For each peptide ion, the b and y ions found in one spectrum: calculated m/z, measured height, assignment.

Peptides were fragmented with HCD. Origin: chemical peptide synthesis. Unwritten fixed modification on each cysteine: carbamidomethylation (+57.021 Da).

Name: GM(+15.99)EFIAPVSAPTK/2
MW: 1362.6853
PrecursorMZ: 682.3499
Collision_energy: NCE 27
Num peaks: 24
147.113 18 y1
205.064 336 b2
248.160 10 y2
334.107 360 b3
345.213 238 y3
350.205 25 y7^2+
385.724 9 y8^2+
416.250 57 y4
481.175 253 b4
503.282 106 y5
515.800 3 y10^2+
580.322 4 y11^2+
594.259 125 b5
602.351 15 y6
653.839 12 y12^2+
665.296 101 b6
699.404 833 y7
770.441 999 y8
861.417 13 b8
883.525 575 y9
948.450 9 b9
1019.487 21 b10
1030.593 299 y10
1159.636 320 y11

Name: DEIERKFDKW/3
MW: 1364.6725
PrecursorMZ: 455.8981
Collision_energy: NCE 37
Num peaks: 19
205.097 657 y1
245.077 999 b2
298.147 39 y4^2+
333.192 521 y2
358.161 34 b3
440.245 226 y6^2+
448.219 190 y3
504.767 645 y7^2+
517.251 68 b8^2+
561.309 884 y8^2+
581.299 104 b9^2+
595.287 129 y4
625.830 117 y9^2+
643.305 49 b5
723.382 46 y5
771.400 157 b6
879.484 53 y6
1008.526 128 y7
1033.495 123 b8

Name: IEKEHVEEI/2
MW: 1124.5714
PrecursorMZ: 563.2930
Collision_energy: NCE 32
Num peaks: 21
132.102 373 y1
243.134 999 b2
261.145 108 y2
319.169 29 b5^2+
368.703 64 b6^2+
371.229 21 b3
390.187 48 y3
433.224 262 b7^2+
442.230 83 y7^2+
489.255 34 y4
497.746 448 b8^2+
500.271 64 b4
506.751 155 y8^2+
626.314 147 y5
637.330 273 b5
736.399 269 b6
755.357 84 y6
865.441 357 b7
883.452 652 y7
994.484 387 b8
1012.495 527 y8

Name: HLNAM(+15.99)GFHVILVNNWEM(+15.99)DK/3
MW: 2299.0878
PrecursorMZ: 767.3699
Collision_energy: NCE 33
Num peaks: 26
147.113 67 y1
251.150 398 b2
262.140 73 y2
365.193 18 b3
409.175 131 y3
436.230 13 b4
462.711 999 b8^2+
512.245 560 b9^2+
538.218 92 y4
568.787 240 b10^2+
583.266 40 b5
625.329 183 b11^2+
640.287 67 b6
674.863 41 b12^2+
724.297 54 y5
731.885 36 b13^2+
787.356 280 b7
788.906 38 b14^2+
838.340 64 y6
924.414 88 b8
952.383 170 y7
1051.451 150 y8
1136.567 18 b10
1164.535 142 y9
1277.620 146 y10
1376.688 36 y11

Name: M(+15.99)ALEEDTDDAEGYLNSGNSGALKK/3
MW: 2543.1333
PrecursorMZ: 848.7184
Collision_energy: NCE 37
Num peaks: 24
147.113 229 y1
219.080 971 b2
275.208 366 y2
332.164 999 b3
388.292 215 y3
459.329 119 y4
461.206 221 b4
488.265 65 y10^2+
516.350 254 y5
590.249 129 b5
603.382 250 y6
705.276 165 b6
717.425 105 y7
774.447 355 y8
806.324 74 b7
861.479 534 y9
921.351 77 b8
975.522 743 y10
1036.378 158 b9
1088.606 479 y11
1251.669 82 y12
1308.691 370 y13
1437.733 120 y14
1508.770 100 y15